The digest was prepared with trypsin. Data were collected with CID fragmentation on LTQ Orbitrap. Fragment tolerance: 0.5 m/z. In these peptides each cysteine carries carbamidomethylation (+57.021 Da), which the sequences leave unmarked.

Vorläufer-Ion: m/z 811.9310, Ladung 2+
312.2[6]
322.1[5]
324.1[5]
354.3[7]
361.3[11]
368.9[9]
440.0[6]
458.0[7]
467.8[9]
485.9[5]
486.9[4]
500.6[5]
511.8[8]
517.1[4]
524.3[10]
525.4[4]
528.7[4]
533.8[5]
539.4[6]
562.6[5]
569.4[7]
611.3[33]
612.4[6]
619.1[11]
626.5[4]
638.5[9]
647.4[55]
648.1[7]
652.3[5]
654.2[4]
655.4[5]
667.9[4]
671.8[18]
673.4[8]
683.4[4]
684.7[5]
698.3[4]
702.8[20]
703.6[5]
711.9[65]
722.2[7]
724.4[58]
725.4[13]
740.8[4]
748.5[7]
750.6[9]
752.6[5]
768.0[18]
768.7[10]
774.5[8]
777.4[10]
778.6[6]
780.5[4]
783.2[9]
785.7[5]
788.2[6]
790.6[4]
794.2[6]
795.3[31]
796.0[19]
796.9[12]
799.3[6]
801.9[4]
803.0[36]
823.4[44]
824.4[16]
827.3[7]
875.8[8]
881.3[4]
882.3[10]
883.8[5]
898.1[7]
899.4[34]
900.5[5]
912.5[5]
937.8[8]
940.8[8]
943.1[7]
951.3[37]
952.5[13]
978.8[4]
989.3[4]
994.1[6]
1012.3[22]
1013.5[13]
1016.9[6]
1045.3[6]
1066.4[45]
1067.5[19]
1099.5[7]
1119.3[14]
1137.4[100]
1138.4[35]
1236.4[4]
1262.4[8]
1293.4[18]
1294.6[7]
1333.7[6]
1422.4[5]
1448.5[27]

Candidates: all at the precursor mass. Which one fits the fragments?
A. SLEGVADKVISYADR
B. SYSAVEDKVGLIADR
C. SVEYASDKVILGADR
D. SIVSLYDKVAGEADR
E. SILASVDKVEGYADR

It's A: SLEGVADKVISYADR.

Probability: 0.99
Fragment matches: 1137.4 [y10], 711.9 [y13²⁺], 724.4 [y6], 647.4 [y12²⁺], 1066.4 [y9], 823.4 [y7], 951.3 [y8], 803.0 [parent-H2O²⁺], 1138.4 [y10 isotope], 899.4 [b9], 611.3 [y5], 1448.5 [b14], 1012.3 [b10], 702.8 [y13-H2O²⁺], 1067.5 [y9 isotope], 1293.4 [y12], 824.4 [y7 isotope], 725.4 [y6 isotope], 1013.5 [b10 isotope], 952.5 [y8 isotope], 619.1 [y11²⁺], 882.3 [b9-NH3], 768.7 [y14²⁺], 524.3 [y4], 783.2 [b8-NH3], 368.9 [b4-H2O], 1262.4 [b12], 1099.5 [b11], 458.0 [a5], 612.4 [y5 isotope], 1333.7 [b13], 900.5 [b9 isotope], 1422.4 [y13], 1236.4 [y11], 881.3 [b9-H2O], 654.2 [b7-H2O], 525.4 [y4 isotope]